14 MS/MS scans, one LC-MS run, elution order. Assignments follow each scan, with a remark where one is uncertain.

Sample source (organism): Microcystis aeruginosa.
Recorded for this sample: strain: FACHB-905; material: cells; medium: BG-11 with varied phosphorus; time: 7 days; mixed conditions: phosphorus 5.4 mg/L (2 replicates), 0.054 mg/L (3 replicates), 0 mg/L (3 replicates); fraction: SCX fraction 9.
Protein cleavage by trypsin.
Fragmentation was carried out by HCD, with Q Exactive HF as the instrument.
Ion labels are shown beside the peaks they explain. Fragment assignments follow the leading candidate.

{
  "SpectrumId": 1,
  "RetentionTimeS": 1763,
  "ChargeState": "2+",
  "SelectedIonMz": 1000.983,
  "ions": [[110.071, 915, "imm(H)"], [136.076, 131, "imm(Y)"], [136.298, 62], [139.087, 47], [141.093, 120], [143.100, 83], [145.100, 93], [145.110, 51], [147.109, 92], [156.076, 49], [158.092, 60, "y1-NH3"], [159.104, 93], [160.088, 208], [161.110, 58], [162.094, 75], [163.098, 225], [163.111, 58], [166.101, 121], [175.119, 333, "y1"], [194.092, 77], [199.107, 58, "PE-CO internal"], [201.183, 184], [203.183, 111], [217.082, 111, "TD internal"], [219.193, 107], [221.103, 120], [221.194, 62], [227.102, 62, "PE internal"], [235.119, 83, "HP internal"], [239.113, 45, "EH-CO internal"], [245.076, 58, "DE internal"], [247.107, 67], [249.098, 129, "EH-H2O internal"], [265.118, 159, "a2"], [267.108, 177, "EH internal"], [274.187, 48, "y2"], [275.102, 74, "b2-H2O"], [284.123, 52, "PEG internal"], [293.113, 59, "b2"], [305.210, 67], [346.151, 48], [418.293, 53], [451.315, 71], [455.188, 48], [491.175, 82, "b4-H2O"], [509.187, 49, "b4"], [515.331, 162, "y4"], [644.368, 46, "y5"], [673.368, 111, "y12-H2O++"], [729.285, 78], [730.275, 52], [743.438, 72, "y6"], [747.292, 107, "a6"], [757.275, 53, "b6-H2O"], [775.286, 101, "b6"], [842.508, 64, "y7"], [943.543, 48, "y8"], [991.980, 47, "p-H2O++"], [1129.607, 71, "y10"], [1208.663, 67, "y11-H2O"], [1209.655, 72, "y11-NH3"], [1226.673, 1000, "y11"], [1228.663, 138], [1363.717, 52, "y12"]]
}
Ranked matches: {"EYTDEHPEGTVVEQLVR": "99%"}

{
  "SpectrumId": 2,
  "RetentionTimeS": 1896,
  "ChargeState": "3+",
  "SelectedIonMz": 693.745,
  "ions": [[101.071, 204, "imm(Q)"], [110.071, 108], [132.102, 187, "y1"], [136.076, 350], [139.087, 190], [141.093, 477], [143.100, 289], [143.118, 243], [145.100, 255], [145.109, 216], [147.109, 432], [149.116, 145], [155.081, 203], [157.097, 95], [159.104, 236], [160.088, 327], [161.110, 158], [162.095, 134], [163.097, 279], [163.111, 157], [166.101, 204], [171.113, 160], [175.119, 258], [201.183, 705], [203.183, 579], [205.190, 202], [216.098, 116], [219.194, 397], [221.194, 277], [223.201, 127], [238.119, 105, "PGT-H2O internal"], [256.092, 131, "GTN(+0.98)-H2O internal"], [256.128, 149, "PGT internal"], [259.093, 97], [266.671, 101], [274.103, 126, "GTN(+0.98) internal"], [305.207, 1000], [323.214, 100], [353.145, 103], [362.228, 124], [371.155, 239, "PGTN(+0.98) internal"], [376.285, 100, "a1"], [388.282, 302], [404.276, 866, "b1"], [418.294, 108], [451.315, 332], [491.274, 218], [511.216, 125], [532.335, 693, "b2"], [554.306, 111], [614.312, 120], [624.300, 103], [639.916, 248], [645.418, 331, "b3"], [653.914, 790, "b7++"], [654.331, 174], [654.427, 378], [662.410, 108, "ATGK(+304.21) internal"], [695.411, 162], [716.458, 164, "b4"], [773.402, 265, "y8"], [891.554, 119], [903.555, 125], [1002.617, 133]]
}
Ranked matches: {"(+304.21)-VQLATGK(+304.21)PGTN(+0.98)TGLL": "65%"}

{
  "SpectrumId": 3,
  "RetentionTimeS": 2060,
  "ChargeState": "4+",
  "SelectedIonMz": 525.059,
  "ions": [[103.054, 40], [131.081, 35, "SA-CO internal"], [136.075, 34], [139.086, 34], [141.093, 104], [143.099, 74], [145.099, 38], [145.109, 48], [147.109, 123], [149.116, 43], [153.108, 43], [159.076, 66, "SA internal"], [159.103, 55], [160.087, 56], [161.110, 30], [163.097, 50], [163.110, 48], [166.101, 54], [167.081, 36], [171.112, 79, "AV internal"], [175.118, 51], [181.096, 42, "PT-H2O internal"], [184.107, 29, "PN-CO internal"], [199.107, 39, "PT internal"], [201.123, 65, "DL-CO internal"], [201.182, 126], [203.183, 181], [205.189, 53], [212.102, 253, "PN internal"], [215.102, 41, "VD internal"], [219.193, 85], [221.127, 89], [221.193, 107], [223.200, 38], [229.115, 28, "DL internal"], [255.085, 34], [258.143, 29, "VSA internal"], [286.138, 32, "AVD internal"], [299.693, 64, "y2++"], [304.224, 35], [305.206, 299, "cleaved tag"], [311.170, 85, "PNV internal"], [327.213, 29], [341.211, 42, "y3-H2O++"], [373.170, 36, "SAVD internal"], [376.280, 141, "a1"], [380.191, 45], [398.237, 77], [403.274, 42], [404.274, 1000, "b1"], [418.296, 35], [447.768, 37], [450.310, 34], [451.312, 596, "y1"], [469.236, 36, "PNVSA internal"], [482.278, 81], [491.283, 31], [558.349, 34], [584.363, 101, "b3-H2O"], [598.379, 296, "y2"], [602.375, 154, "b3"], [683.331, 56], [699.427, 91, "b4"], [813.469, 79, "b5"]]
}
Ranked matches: {"(+304.21)-VPTPNVSAVDLTFK(+304.21) with an M+1 precursor": "80%"}

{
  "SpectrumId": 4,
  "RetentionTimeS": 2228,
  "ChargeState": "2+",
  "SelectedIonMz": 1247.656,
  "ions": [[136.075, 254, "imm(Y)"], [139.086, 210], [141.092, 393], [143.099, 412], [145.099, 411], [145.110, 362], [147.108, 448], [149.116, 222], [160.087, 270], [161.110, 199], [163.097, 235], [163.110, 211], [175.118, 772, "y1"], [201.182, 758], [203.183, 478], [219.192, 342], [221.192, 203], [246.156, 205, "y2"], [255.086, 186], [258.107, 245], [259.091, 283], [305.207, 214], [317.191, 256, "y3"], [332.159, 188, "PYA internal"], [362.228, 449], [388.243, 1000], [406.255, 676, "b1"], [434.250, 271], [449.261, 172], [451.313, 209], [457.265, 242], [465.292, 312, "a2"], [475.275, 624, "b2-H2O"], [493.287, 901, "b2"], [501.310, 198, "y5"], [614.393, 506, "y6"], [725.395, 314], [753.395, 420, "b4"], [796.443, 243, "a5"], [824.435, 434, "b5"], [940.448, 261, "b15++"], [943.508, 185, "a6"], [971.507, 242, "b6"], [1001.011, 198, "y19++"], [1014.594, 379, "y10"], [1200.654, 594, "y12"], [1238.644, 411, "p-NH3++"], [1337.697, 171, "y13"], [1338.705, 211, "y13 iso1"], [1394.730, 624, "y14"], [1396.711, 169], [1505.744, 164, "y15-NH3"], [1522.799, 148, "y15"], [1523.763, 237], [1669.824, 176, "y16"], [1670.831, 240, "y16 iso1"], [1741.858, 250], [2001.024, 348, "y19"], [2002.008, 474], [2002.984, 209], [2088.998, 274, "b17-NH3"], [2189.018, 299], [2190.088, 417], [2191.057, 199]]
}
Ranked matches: {"(+304.21)-TSPYAFQGHGESALELLAAAR with an M+1 precursor": "90%"}

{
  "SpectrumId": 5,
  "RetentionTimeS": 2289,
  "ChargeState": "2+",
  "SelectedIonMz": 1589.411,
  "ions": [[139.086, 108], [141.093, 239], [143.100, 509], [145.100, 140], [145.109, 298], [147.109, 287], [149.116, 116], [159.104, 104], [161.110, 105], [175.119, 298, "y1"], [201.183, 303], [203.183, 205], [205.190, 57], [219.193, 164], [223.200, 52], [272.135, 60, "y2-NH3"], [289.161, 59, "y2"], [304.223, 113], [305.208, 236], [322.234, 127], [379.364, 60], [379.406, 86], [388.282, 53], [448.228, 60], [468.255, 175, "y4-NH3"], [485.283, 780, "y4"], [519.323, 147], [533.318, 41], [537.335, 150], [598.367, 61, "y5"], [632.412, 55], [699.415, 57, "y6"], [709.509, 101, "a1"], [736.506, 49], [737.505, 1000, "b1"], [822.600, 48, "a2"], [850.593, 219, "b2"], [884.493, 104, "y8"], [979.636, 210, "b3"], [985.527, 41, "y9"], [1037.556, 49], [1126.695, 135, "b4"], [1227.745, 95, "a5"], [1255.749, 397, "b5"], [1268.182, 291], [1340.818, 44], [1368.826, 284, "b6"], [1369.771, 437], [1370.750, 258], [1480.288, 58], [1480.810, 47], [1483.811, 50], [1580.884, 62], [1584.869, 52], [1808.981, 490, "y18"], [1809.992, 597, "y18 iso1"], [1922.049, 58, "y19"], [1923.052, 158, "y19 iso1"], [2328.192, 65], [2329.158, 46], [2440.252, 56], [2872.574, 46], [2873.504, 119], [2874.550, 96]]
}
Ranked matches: {"(+304.21)-K(+304.21)IEFELPGATLPSSLTGQTIPVNR with an M+1 precursor": "45%"}

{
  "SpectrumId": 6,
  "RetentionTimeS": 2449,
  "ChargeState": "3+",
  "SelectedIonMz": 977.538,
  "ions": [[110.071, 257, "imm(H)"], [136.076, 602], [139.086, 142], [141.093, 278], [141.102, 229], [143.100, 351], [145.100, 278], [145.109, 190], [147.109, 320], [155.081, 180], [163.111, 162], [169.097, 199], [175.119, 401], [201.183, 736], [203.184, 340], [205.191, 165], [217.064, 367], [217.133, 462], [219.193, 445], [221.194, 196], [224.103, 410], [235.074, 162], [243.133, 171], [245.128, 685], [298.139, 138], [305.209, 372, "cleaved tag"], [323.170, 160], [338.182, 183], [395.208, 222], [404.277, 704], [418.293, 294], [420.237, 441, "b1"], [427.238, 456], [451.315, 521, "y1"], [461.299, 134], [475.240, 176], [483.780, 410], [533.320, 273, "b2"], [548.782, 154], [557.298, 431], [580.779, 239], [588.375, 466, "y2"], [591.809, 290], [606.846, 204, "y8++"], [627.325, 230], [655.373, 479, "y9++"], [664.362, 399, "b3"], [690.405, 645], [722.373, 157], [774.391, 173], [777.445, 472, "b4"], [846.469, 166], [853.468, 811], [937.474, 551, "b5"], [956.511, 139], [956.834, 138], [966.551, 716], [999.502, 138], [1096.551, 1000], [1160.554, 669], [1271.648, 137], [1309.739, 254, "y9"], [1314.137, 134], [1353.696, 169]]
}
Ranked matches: {"(+304.21)-DIMLC(+57.02)PGSVPFVPPGIEIDHK(+304.21) with an M+1 precursor": "90%"}

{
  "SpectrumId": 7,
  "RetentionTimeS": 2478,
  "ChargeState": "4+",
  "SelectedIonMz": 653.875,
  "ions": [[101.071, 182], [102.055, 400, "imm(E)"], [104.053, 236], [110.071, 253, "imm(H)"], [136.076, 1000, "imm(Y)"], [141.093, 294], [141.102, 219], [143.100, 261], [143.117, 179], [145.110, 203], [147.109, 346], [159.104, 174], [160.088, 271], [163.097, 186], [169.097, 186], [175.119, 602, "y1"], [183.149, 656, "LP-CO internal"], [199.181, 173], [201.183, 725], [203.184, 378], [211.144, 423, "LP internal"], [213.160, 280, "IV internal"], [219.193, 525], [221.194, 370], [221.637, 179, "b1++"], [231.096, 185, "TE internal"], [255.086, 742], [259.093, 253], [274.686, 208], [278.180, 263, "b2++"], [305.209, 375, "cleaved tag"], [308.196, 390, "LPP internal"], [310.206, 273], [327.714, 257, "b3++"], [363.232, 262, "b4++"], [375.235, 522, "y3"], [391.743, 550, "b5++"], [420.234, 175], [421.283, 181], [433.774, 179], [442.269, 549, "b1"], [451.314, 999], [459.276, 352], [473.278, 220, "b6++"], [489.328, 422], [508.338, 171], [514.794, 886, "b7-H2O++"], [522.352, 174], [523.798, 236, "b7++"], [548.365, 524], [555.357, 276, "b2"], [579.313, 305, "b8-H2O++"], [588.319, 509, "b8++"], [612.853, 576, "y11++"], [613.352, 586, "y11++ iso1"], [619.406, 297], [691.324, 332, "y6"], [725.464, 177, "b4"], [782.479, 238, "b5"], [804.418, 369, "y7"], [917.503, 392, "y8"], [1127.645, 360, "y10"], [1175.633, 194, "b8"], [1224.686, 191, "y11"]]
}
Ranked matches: {"(+304.21)-HIVAGYTEVLPPILINSDSLR with an M+1 precursor": "99%"}

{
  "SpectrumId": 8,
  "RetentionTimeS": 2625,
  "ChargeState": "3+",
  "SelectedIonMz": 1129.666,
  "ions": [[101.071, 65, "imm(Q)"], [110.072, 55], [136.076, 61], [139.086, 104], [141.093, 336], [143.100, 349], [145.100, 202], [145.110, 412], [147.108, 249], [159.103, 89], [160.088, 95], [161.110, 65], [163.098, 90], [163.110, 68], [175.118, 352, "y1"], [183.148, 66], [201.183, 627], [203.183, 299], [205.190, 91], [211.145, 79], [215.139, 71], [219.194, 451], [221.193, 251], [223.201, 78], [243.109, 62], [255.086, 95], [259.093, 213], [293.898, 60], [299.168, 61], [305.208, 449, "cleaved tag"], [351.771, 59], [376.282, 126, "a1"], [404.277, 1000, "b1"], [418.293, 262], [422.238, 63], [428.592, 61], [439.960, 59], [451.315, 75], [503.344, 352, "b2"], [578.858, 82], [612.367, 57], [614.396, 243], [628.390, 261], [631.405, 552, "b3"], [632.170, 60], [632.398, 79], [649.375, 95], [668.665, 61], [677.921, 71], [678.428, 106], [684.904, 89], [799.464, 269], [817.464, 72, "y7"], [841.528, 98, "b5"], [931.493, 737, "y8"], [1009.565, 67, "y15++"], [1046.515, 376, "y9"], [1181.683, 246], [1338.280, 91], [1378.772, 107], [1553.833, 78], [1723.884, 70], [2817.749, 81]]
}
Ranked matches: {"(+304.21)-VVQPLTLNQAIELALK(+304.21)N(+0.98)NQTLQTAR with an M+1 precursor": "80%", "(+304.21)-VVQPLTLNQAIELALK(+304.21)NNQTLQTAR with an M+2 precursor": "5%"}

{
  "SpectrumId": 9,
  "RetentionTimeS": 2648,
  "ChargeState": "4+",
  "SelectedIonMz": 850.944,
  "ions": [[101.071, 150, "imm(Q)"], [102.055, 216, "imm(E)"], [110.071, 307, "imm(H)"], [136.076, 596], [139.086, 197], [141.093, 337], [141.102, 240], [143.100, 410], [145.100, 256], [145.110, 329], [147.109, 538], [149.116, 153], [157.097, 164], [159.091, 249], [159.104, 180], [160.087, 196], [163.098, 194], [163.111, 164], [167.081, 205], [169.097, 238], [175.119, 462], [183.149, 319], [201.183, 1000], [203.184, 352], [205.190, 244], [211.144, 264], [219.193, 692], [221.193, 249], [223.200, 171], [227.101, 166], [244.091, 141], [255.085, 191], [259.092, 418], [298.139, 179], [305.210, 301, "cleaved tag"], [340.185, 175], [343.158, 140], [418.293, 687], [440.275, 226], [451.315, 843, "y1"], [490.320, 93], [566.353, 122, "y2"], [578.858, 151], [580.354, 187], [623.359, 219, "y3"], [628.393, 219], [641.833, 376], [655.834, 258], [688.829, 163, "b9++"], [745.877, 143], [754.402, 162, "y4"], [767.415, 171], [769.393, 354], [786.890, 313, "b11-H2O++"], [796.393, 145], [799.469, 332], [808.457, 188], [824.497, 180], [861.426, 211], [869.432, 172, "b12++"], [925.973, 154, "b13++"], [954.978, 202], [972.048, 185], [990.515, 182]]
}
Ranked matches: {"(+304.21)-FAEIC(+57.02)ADHQLTFIGPSPSAILAMGDK(+304.21) with an M+3 precursor": "50%"}

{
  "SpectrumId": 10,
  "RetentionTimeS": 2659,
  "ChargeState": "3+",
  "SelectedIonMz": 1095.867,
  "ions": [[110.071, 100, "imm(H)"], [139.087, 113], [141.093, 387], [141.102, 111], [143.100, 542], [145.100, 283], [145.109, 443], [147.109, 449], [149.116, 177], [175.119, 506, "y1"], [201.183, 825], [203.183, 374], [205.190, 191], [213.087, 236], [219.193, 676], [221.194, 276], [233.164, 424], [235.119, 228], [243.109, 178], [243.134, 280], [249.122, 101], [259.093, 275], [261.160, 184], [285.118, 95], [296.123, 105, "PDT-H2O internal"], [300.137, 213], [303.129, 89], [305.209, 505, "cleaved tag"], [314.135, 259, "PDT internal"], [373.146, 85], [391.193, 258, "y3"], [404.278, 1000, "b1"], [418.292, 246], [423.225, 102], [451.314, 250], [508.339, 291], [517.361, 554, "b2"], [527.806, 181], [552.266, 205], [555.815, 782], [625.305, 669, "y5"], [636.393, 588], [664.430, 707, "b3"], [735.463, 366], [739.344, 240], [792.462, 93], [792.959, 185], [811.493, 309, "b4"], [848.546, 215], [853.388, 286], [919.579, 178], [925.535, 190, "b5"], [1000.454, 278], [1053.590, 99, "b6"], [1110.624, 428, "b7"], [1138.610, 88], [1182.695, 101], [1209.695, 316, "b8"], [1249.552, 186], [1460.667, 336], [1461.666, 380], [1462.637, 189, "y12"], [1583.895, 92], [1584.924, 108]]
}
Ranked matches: {"(+304.21)-VLFFNQGVIEEAGDPDTFFN(+0.98)N(+0.98)PHSER": "55%", "(+304.21)-VLFFNQ(+0.98)GVIEEAGDPDTFFNNPHSER with an M+1 precursor": "30%"}

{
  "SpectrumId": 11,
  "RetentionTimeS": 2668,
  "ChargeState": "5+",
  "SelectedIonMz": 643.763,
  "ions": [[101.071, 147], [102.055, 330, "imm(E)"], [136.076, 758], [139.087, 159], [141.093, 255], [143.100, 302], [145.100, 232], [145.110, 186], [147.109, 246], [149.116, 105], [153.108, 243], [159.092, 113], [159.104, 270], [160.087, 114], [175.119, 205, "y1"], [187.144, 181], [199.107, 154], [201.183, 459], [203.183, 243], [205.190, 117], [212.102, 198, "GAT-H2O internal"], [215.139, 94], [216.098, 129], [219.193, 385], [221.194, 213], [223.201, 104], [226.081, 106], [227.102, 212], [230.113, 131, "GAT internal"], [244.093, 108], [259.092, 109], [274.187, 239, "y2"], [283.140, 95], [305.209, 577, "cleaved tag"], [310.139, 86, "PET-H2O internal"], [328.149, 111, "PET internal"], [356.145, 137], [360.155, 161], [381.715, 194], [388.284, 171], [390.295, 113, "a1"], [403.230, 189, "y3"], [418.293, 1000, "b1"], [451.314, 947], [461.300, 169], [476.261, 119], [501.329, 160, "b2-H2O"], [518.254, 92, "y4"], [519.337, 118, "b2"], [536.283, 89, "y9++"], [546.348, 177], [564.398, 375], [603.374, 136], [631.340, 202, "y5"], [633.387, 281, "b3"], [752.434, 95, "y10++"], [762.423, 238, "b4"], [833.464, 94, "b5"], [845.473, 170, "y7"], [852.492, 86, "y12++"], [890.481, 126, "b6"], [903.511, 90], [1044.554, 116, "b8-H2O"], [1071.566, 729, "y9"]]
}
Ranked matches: {"(+304.21)-ITNEAGATISTFSLK(+304.21)PETILDEVR with an M+1 precursor": "99%"}

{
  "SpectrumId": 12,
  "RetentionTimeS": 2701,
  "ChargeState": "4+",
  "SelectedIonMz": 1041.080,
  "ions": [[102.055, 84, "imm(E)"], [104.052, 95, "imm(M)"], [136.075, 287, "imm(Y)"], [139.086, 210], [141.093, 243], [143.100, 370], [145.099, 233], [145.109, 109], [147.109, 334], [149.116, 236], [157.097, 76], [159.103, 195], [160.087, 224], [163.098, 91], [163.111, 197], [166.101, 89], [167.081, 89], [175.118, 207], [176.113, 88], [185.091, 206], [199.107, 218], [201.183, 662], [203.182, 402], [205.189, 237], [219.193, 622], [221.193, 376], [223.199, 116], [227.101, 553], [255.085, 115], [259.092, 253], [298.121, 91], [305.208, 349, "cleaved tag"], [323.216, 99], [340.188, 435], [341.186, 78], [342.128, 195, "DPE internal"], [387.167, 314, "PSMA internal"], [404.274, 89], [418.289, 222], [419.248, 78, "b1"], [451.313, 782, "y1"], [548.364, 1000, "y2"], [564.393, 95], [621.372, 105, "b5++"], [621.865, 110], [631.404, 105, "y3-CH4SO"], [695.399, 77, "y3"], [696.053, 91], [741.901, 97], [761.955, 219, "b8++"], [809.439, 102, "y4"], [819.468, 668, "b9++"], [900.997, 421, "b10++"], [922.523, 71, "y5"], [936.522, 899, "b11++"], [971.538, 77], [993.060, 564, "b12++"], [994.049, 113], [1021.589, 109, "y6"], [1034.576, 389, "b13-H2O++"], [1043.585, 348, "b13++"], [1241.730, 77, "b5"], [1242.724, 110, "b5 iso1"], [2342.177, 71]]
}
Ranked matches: {"(+304.21)-NNIK(+304.21)YPLADYALTPSMAIVDPELVLNM(+15.99)PK(+304.21) with an M+2 precursor": "99%"}

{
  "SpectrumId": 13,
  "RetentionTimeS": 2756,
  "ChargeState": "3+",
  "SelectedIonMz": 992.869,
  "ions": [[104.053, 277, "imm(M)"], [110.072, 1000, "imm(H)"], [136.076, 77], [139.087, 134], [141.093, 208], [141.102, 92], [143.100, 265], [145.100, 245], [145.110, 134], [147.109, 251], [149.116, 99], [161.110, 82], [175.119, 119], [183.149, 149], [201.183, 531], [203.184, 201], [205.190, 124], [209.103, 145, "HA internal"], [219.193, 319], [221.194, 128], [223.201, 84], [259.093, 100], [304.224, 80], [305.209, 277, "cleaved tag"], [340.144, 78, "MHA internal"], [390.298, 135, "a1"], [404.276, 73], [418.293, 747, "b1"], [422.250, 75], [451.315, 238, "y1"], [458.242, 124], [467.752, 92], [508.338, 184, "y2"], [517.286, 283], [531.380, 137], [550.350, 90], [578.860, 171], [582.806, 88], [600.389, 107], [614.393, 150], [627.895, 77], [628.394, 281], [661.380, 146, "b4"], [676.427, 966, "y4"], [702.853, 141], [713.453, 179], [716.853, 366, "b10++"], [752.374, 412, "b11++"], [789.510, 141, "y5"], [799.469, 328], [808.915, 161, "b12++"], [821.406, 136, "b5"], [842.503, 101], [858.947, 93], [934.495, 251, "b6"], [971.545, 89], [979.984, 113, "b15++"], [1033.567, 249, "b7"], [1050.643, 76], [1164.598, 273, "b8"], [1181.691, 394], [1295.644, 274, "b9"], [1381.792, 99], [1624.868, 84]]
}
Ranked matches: {"(+304.21)-IGADC(+57.02)IVMMHALVQDVEIPAGK(+304.21) with an M+1 precursor": "98%"}

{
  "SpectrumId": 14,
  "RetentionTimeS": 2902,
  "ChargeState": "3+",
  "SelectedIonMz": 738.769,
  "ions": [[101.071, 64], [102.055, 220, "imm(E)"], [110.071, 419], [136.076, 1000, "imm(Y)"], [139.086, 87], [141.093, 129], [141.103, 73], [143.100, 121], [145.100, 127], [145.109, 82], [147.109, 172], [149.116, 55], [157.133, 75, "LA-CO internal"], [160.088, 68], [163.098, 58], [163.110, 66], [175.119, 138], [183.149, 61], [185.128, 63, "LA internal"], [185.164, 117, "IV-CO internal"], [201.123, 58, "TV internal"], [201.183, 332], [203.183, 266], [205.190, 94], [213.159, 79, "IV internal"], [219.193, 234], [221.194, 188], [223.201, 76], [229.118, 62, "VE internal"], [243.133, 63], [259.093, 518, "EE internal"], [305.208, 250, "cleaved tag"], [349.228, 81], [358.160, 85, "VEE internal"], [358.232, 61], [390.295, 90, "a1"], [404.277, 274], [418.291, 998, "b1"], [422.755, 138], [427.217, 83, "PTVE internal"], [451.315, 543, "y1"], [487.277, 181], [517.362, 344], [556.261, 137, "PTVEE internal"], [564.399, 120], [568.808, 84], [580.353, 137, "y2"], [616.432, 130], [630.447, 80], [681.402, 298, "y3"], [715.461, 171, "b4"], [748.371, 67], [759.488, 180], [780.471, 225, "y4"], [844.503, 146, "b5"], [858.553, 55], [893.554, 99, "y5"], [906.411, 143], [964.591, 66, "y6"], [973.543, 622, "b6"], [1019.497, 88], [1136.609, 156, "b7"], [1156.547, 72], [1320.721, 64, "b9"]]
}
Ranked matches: {"(+304.21)-IPTVEEYLAIVTEK(+304.21) with an M+1 precursor": "99%"}